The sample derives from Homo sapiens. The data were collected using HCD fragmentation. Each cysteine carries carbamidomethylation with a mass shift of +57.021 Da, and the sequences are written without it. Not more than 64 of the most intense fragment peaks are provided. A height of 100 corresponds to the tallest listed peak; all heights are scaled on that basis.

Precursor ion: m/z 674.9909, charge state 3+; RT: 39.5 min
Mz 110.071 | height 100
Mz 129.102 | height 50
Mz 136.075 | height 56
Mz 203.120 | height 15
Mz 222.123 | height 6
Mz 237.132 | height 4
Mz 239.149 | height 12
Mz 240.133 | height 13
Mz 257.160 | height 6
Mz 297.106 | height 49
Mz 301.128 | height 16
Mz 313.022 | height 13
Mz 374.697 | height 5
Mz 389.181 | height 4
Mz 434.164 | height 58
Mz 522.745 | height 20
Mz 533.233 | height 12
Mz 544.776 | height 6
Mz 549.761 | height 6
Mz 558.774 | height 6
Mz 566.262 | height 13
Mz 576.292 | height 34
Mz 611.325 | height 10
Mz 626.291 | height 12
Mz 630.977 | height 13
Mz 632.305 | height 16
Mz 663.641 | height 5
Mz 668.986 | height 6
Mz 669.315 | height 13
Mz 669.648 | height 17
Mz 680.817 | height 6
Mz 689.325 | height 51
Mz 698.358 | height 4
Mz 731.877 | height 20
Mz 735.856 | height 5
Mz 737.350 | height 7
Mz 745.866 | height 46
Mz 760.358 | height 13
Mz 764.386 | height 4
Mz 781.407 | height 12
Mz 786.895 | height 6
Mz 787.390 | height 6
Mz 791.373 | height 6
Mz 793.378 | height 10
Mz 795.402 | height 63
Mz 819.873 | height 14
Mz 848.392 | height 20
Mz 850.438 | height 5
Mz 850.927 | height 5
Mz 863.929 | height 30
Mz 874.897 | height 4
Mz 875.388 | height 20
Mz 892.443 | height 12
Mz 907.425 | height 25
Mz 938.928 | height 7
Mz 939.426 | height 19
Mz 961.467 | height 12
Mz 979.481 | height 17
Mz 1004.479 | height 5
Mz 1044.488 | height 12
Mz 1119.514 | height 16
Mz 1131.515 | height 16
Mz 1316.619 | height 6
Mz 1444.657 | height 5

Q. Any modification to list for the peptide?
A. No.

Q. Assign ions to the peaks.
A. immonium H (110.071), b14^2 (795.402), y3 (434.164), immonium Y (136.075), b12^2 (689.325), y2 (297.106), b13^2 (745.866), b15^2 (863.929), y7 (907.425), y15-17^2 (875.388), y8^2 (522.745), y16-17^2 (939.426), precursor-17^3+i (669.648), b9 (979.481), internal HY (301.128), b11^2 (632.305), y9 (1131.515), y14^2 (819.873), b2-17 (240.133), y6 (760.358), y9^2 (566.262), precursor-17^3 (669.315), y8 (1044.488), y4 (533.233), b9-18 (961.467), b8 (892.443), b2-18 (239.149), b7 (793.378), b13-17^2 (737.350), y16-18^2 (938.928), b10-18^2 (549.761), b2 (257.160), b14-17^2+i (787.390), b10^2 (558.774), b12-17^2 (680.817), y13^2 (791.373), b14-17^2 (786.895), precursor-18^3 (668.986), y15-18^2 (874.897), internal VH (237.132)

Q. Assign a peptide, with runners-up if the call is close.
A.
1. KQQGYSTVSHFNIVHYD 99%

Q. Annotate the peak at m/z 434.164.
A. The ion y3 gives the peak at m/z 434.164; it corresponds to the last 3 residues (HYD), charge 1+.

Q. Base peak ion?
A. m/z 110.071 is immonium H: the immonium ion of histidine.